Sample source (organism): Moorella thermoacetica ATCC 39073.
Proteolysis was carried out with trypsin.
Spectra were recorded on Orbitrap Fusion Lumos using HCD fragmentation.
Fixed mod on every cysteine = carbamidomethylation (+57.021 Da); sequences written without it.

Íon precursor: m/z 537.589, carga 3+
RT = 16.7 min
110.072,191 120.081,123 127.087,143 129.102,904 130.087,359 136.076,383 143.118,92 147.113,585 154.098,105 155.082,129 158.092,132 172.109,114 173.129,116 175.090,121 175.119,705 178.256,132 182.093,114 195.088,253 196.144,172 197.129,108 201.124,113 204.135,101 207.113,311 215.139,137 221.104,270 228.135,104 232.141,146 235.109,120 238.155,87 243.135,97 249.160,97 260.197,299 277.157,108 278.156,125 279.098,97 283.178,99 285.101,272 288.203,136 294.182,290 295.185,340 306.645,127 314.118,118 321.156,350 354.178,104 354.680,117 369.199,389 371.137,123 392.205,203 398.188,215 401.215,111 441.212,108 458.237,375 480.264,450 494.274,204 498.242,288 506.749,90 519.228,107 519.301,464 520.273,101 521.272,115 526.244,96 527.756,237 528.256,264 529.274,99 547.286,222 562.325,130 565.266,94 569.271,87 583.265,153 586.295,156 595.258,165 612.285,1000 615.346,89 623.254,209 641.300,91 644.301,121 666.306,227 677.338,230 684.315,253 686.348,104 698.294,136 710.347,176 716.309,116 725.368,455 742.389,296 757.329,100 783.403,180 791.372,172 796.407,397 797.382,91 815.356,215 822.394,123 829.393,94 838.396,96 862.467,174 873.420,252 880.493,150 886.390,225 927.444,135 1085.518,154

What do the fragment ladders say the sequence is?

The 3+ precursor ion, m/z 537.589, has neutral mass 1609.745 Da.

With water plus a proton (19.018) as the starting point, the y ladder from the C-terminus reads:
y1 175.119: +156.101 = R
y2 232.141: +57.022 = G
y3 369.199: +137.058 = H
y4 498.242: +129.043 = E
y5 612.285: +114.043 = N
y6 725.368: +113.083 = L/I
y7 796.407: +71.039 = A
y8 927.444: +131.037 = M
y10 1085.518: +158.074 = a gap consistent with A + S, or G + T
Remainder from the last y ion to MH+: 525.23 = an unassigned stretch

b fragments, read from the N-terminus, starting with one proton (1.007):
b2 285.101: +284.094 = a gap consistent with H + M(+15.99)
b3 398.188: +113.087 = L/I
b4 526.244: +128.056 = Q
b5 583.265: +57.021 = G
b6 684.315: +101.050 = T
b7 815.356: +131.041 = M
b8 886.390: +71.034 = A

Reading, N- to C-terminus: <284.094>LQGTMALNEHGR (unresolved stretches are given as masses). Each L may be isoleucine.

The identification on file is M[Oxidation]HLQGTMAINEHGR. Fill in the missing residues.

284.094 = M[Oxidation]H (calculated 284.094)
The peptide's calculated mass is 1609.745 Da.

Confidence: very strong, 99%
Annotated peaks: [(175.12, "y1"), (232.14, "y2"), (369.20, "y3"), (498.24, "y4"), (612.29, "y5"), (306.65, "y5(2+)"), (725.37, "y6"), (796.41, "y7"), (927.44, "y8"), (1085.52, "y10"), (285.10, "b2"), (398.19, "b3"), (526.24, "b4"), (583.27, "b5"), (684.32, "b6"), (815.36, "b7"), (886.39, "b8"), (158.09, "y1-NH3"), (595.26, "y5-NH3"), (354.18, "y6-H2O(2+)"), (221.10, "b2-CH4SO"), (666.31, "b6-H2O"), (822.39, "b8-CH4SO"), (110.07, "H immonium")]